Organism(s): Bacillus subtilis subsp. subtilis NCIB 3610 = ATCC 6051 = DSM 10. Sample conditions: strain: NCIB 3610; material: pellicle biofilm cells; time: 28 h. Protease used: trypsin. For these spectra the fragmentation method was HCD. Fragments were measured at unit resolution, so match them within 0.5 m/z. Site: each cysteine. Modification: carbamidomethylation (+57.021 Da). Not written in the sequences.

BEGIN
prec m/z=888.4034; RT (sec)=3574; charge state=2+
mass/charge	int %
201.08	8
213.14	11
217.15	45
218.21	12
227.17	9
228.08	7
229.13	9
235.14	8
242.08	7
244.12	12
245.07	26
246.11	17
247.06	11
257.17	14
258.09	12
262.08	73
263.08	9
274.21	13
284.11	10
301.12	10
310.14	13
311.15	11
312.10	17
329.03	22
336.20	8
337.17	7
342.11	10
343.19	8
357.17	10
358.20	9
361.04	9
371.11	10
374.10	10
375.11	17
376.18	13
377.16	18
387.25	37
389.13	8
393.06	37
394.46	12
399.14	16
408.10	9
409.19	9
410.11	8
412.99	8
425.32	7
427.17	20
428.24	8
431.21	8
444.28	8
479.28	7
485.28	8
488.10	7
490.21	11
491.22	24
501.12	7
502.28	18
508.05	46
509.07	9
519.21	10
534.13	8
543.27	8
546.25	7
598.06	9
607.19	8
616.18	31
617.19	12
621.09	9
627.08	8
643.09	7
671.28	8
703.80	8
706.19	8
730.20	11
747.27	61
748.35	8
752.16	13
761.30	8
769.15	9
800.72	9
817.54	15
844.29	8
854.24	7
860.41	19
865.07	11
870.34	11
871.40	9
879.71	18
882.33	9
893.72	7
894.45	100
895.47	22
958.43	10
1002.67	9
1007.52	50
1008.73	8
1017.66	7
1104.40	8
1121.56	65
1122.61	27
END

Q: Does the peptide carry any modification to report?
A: Yes, the peptide has oxidation on M1.

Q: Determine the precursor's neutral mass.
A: M = (m/z − 1.00728) × 2 = 1774.792 Da.

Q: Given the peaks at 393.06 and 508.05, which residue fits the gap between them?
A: The match is aspartate (D): gap 114.99, residue mass 115.03.

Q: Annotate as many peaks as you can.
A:
mz,ion
244.12,b2-H2O
245.07,b2-NH3
257.17,y2-NH3
262.08,b2
274.21,y2
375.11,b3-H2O
387.25,y3
393.06,b3
485.28,y4-NH3
490.21,b4-H2O
502.28,y4
508.05,b4
509.07,b4+i
616.18,y5
617.19,y5+i
747.27,y6
748.35,y6+i
752.16,b6-NH3
769.15,b6
854.24,a7
882.33,b7
894.45,y7
895.47,y7+i
1007.52,y8
1121.56,y9
1122.61,y9+i

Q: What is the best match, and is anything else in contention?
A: {"M[Oxidation]NMDFNLFMNDIVR": "high", "MNM[Oxidation]DFNLFMNDIVR": "very low"}

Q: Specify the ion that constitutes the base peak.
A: m/z 894.45, ion y7, the last 7 residues (FMNDIVR), charge 1+.

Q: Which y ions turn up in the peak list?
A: y2, y3, y4, y5, y6, y7, y8 and y9.